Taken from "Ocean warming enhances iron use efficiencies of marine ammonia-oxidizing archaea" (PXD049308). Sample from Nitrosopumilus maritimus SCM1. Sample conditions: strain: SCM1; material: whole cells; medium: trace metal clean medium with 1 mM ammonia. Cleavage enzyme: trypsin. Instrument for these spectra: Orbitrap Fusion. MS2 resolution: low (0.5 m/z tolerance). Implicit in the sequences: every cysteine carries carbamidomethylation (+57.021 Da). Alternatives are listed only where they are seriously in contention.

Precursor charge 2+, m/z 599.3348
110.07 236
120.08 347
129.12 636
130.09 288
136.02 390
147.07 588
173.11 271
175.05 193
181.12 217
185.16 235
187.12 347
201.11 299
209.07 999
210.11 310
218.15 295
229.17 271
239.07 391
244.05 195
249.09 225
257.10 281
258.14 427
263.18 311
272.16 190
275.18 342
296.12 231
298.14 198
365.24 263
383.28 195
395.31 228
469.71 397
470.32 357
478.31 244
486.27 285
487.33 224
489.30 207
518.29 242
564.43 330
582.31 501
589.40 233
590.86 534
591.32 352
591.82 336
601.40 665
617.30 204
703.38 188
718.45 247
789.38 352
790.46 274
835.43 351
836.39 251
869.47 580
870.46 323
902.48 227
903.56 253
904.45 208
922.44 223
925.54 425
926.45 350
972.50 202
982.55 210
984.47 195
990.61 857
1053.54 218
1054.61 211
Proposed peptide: AHSSIAITGNVK (probable, 90%)
PTMs: none | Theoretical neutral mass: 1196.6513 Da | Precursor mass error: +3.1 ppm | Matched intensity: 22% | Protein match: Aspartate--tRNA(Asp/Asn) ligase (aspS, A9A1D2) | Protein positions: 76-87 | Neutral mass: 1196.655 Da
Assignments: 110.07 is imm(H) | 129.12 is y1-H2O | 147.07 is y1 | 181.12 is a2 | 209.07 is b2 | 229.17 is y2-NH3 | 296.12 is b3 | 365.24 is b4-H2O | 383.28 is b4 | 478.31 is b5-H2O | 518.29 is y5 | 902.48 is y9 | 972.50 is y10-NH3